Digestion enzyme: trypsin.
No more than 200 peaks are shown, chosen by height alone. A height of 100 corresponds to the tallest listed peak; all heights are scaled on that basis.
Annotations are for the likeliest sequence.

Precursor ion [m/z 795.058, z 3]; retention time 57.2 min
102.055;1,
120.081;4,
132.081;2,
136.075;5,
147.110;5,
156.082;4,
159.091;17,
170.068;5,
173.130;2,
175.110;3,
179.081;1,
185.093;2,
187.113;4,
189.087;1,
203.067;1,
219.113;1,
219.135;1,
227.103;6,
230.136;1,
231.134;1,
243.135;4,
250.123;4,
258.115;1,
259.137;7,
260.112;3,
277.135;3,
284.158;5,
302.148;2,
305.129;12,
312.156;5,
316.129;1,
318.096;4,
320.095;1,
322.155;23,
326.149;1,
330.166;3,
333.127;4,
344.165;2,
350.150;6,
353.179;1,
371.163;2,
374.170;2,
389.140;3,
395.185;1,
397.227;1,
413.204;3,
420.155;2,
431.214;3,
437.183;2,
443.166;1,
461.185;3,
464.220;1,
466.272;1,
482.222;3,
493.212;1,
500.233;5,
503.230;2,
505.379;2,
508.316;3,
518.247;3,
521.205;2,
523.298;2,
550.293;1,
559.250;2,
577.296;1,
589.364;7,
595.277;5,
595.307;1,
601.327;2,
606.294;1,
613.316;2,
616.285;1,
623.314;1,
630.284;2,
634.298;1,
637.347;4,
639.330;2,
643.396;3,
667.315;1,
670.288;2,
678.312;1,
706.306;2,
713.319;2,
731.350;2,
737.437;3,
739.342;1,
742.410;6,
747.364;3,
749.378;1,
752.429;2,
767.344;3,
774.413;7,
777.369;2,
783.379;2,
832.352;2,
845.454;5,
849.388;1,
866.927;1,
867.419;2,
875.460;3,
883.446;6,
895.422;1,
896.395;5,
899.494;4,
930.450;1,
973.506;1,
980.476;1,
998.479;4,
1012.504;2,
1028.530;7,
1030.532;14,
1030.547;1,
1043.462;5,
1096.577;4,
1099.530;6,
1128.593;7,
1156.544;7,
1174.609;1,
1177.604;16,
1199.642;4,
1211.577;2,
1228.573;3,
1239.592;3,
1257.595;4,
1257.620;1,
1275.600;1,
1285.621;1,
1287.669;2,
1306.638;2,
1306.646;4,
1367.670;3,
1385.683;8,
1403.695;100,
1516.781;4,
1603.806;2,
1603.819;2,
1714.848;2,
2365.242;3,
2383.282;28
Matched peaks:
- imm E, 102.06
- imm F, 120.08
- imm Y, 136.08
- y(1), 147.11
- imm W, 159.09
- internal ST, 189.09
- internal PE, 227.10
- y(2)-NH3, 231.13
- internal LE, 243.14
- internal LES-H2O, 312.16
- a(2), 322.16
- internal LES, 330.17
- b(2), 350.15
- internal PEF, 374.17
- internal STLE, 431.21
- b(3), 437.18
- y(4), 508.32
- internal PEFGQ, 559.25
- y(5), 637.35
- y(6), 774.41
- y(7), 845.45
- b(7)-H2O, 849.39
- y(15) 2+, 866.93
- y(8), 973.51
- b(8), 980.48
- y(9), 1030.53
- y(10), 1177.60
- y(11), 1306.65
- y(12)-H2O, 1385.68
- y(12), 1403.70
- y(13), 1516.78
- y(14), 1603.81
- y(15)-H2O, 1714.85
Assignment: WYSTLESIPEFGQAHEFLTK
Confidence: secure, 99%
Modifications: none
Theoretical neutral mass: 2382.1532 Da
Share of listed intensity explained: 46%